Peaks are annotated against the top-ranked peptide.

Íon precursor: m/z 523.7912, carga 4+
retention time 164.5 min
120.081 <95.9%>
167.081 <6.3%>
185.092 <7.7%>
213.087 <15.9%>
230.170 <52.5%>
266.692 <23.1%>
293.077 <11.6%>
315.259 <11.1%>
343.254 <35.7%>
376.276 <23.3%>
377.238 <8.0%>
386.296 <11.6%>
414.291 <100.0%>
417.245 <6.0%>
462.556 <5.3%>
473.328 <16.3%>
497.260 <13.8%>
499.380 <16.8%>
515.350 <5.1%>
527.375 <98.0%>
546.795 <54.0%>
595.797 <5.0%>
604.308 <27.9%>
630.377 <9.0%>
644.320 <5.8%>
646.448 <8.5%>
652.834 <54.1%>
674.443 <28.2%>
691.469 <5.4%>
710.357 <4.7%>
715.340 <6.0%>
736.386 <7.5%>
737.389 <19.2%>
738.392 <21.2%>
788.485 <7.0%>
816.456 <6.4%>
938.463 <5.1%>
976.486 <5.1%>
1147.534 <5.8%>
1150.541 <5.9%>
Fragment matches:
mz,ion
376.276,y1 +K[TMT6plex]
266.692,y2++ +R
417.245,y4++ +WD
497.260,y5++ +C[Carbamidomethyl]
546.795,y6++ +V
604.308,y7++ +D
652.834,y8++ +P
343.254,b1 +[TMT6plex]-L
414.291,b2 +A
527.375,b3 +L
674.443,b4 +F
788.485,b5 +N
515.350,y2-NH3
630.377,y3-NH3
816.456,y4-NH3
976.486,y5-NH3
595.797,y7-NH3++
644.320,y8-NH3++
315.259,a1
386.296,a2
499.380,a3
646.448,a4
185.092,internal-PD-CO
213.087,internal-PD
120.081,imm F
230.170,cleaved tag
Matches: {"[TMT6plex]-LALFNPDVC[Carbamidomethyl]WDRK[TMT6plex]": "99%"}
Modified residues: a TMT 6/10/11-plex tag on the N-terminus, carbamidomethylation on C9 and a TMT 6/10/11-plex tag on K13 | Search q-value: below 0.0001 | Neutral mass: 2091.136 Da

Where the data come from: The sample originates from Sus scrofa domesticus. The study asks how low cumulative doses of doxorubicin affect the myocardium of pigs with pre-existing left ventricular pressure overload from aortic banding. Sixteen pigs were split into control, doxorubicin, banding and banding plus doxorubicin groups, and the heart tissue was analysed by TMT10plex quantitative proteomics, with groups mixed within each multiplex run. Conditions of this sample: strain: Large White; material: myocardial tissue. Protein cleavage by trypsin. These are HCD spectra acquired on Orbitrap Fusion.